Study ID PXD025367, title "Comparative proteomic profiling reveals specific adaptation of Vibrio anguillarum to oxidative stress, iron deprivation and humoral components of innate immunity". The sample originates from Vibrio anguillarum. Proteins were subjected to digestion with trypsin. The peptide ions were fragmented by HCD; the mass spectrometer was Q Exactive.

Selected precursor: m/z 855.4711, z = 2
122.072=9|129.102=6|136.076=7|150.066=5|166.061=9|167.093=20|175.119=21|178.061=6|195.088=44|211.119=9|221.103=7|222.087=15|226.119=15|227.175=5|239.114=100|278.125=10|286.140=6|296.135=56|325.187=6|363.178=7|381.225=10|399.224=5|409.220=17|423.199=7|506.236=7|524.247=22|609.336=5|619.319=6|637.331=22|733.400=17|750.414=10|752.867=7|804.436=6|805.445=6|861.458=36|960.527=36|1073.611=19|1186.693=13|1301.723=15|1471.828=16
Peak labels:
175.12 → y1 +R
733.40 → y6
804.44 → y7 +A
861.46 → y8 +G
960.53 → y9 +V
1073.61 → y10 +I
1186.69 → y11 +L
1471.83 → y14 +GID
239.11 → b2 +TH
296.14 → b3 +G
409.22 → b4 +I
524.25 → b5 +D
637.33 → b6 +L
750.41 → b7 +I
1301.72 → b13
221.10 → b2-H2O
278.13 → b3-H2O
506.24 → b5-H2O
619.32 → b6-H2O
211.12 → a2
381.23 → a4
609.34 → a6
167.09 → internal HG-CO
195.09 → internal HG
226.12 → internal PQ
227.18 → internal LI
286.14 → internal GID
325.19 → internal PQV
399.22 → internal GIDL
423.20 → internal HGID
136.08 → Y immonium
Proposed peptides:
1) THGIDLIVGAPQVAYR | 99%
Precursor mass error: +0.9 ppm
Matched intensity: 89%
Neutral mass: 1708.928 Da
Residues whose order the peaks leave open: T1-H2, P11-V13, A14-Y15